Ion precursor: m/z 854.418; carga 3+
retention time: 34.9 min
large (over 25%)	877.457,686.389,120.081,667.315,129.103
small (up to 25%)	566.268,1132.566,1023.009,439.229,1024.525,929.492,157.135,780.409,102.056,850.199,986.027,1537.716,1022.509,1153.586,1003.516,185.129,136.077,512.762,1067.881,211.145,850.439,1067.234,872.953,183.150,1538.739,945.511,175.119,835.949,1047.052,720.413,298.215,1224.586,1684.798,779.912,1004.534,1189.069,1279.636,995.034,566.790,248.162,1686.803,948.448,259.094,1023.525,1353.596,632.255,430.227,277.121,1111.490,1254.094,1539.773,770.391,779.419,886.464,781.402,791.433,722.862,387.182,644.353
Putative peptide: AIIVEHGPGEEFEEFPLTGNYGR (prob. 99%)
PTMs: none; Chemical formula: C116H169N29O37; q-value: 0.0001; Protein match: tRNA (N(6)-L-threonylcarbamoyladenosine(37)-C(2))-methylthiotransferase (SAMN02745219_03132, A0A1M6LF23); Observed mass: 2560.232 Da
Interpreted peaks:
175.119,y1
566.268,y5
667.315,y6
780.409,y7
877.457,y8
439.229,y8++
1024.525,y9
512.762,y9++
1153.586,y10
1189.069,y21++
185.129,b2
298.215,b3
720.413,b7
1003.516,b10
1132.566,b11
566.790,b11++
1279.636,b12
1537.716,b14
1684.798,b15
430.227,y8-H2O++
157.135,a2
183.150,internal PL-CO
211.145,internal PL
259.094,internal EE
277.121,internal EF
102.056,immonium E
120.081,immonium F
136.077,immonium Y

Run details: Material from Desulfofundulus sp. TPOSR was analysed. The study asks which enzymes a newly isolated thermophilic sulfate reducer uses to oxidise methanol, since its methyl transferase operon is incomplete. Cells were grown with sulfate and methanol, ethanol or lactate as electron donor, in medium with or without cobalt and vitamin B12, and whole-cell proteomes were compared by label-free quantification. The protein sample was treated with trypsin for digestion. Note that the data were acquired on Orbitrap Exploris 480 with HCD fragmentation.